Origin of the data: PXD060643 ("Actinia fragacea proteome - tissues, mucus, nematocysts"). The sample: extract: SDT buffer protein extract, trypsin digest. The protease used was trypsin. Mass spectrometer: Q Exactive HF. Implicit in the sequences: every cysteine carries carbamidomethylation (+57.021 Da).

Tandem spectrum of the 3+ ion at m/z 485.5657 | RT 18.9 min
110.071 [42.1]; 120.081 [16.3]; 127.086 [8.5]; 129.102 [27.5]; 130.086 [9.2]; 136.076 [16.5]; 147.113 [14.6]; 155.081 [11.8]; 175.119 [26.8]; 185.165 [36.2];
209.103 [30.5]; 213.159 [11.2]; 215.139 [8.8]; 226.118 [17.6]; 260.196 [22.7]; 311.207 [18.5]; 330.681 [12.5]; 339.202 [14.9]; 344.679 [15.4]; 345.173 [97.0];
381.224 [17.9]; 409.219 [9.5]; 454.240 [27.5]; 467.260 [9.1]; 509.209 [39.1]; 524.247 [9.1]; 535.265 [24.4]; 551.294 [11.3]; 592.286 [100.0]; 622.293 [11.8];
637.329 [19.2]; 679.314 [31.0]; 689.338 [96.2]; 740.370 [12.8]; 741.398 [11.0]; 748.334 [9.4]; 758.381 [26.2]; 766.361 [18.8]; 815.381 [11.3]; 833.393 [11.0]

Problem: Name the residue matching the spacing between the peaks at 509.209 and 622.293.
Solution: Peak-to-peak difference 113.084; matches leucine or isoleucine (L/I), residue mass 113.084.

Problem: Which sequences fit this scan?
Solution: AHGQDLGSPGSCLR (0.99)

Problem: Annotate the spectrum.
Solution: H immonium = 110.071 | internal PG-CO = 127.086 | internal PG = 155.081 | y1 = 175.119 | b2 = 209.103 | y6++ = 345.173 | b5 = 509.209 | y4 = 535.265 | y5 = 592.286 | b6 = 622.293 | b7 = 679.314 | y6 = 689.338 | b8-H2O = 748.334 | y8-H2O = 815.381 | y8 = 833.393